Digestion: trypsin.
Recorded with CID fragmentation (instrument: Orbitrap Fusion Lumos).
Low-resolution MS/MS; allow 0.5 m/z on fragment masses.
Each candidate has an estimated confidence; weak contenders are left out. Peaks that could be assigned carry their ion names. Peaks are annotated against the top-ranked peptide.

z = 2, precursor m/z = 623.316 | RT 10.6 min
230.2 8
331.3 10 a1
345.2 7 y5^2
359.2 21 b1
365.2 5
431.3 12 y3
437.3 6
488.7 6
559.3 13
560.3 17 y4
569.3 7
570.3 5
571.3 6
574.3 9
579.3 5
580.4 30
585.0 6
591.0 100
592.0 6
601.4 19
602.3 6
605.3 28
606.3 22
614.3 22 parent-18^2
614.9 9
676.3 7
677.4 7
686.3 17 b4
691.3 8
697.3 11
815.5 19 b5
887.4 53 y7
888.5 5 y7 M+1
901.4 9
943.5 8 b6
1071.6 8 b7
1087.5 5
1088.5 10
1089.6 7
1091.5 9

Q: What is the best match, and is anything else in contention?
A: [TMT6plex]-EPTEEQQR (99%)

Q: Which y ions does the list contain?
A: y3, y4, y5 and y7.

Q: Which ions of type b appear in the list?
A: b1, b4, b5, b6 and b7.

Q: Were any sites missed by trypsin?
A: Zero missed sites.

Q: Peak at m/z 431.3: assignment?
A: m/z 431.3 corresponds to y3, i.e. the last 3 residues (QQR), charge 1+.